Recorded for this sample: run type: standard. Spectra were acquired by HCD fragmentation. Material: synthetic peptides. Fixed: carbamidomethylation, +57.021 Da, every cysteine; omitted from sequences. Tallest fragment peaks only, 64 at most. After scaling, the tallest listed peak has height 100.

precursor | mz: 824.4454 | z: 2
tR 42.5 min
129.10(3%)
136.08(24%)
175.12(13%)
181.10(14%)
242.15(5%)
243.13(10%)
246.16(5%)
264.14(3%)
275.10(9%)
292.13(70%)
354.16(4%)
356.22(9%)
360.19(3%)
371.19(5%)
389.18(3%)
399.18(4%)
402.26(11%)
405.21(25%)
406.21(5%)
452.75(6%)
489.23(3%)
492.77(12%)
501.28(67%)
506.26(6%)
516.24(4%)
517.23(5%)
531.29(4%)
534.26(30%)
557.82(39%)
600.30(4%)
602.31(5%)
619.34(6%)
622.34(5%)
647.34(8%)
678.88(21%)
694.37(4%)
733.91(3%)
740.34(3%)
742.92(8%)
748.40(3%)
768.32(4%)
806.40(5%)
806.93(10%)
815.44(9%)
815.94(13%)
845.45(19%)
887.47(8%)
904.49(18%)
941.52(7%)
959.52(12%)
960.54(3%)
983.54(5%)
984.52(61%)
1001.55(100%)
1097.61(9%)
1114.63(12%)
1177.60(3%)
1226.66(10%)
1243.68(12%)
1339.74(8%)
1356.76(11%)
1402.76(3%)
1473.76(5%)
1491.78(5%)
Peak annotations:
| m/z | ion |
|---|---|
| 136.08 | imm Y |
| 175.12 | y1 |
| 242.15 | int. QL |
| 243.13 | int. LE |
| 246.16 | y2 |
| 264.14 | a2 |
| 275.10 | b2-NH3 |
| 292.13 | b2 |
| 356.22 | int. LEL |
| 371.19 | int. QLE |
| 402.26 | y3 |
| 405.21 | b3 |
| 452.75 | y7^2+ |
| 492.77 | y8-NH3^2+ |
| 501.28 | y8^2+ |
| 506.26 | a4 |
| 516.24 | b4-H2O |
| 517.23 | b4-NH3 |
| 534.26 | b4 |
| 557.82 | y9^2+ |
| 600.30 | int. PPLYE |
| 619.34 | a5 |
| 622.34 | y10^2+ |
| 647.34 | b5 |
| 678.88 | y11^2+ |
| 694.37 | y5 |
| 733.91 | y12-H2O^2+ |
| 742.92 | y12^2+ |
| 815.44 | precursor-H2O^2+ |
| 815.94 | precursor-NH3^2+ |
| 887.47 | y7-NH3 |
| 904.49 | y7 |
| 983.54 | y8-H2O |
| 984.52 | y8-NH3 |
| 1001.55 | y8 |
| 1097.61 | y9-NH3 |
| 1114.63 | y9 |
| 1226.66 | y10-NH3 |
| 1243.68 | y10 |
| 1339.74 | y11-NH3 |
| 1356.76 | y11 |
| 1473.76 | b12 |
Peptide call: YQLELPPLYERAR
Conf.: 0.99
Modifications: none; Molecular formula: C76H118N20O21; Precursor mass error: -1.1 ppm; Order not fixed by the main ion series: P7-L8, Y9-E10